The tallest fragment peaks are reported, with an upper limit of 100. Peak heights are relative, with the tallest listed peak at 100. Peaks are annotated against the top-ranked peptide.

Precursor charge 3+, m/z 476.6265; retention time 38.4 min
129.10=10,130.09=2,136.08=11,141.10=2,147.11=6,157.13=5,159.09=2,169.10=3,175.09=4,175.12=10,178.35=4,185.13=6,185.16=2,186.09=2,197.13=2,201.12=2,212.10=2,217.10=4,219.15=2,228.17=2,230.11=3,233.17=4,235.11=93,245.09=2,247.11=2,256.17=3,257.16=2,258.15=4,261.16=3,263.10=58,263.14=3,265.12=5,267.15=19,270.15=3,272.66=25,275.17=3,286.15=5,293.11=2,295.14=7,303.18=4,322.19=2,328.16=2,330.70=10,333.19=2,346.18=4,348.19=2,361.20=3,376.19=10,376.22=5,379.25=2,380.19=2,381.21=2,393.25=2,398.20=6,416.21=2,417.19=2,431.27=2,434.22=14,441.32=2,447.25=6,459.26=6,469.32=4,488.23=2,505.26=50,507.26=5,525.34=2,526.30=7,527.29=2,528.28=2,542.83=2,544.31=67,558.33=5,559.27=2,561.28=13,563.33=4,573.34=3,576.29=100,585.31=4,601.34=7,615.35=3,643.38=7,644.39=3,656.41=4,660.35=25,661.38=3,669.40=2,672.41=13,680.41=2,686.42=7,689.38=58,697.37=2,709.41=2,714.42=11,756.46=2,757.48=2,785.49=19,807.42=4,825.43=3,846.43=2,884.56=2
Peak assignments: 147.11 (y1); 275.17 (y2); 447.25 (y4); 544.31 (y5); 272.66 (y5²⁺); 643.38 (y6); 322.19 (y6²⁺); 756.46 (y7); 228.17 (b2); 525.34 (b5); 672.41 (b6); 785.49 (b7); 393.25 (b7²⁺); 884.56 (b8); 129.10 (y1-H2O); 130.09 (y1-NH3); 257.16 (y2-H2O); 258.15 (y2-NH3); 526.30 (y5-H2O)
Rank 1: VKVPTFLVPATQK (prob. 99%)
Precursor error: +2.0 ppm
Observed mass: 1426.858 Da
Order not shown by the fragments: V1-K2, V3-T5, A10-T11
Likely interfering peptide: DFLAAMQR/2 at m/z 476.24, with 175.12 (y1); 263.10 (b2); 303.18 (y2); 376.19 (b3); 434.22 (y3); 505.26 (y4); 576.29 (y5); 689.38 (y6)

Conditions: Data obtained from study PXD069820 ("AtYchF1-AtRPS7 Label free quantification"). This sample is of Arabidopsis thaliana origin. Proteolysis: trypsin. Spectra were acquired by HCD fragmentation; the instrument was Orbitrap Fusion Lumos.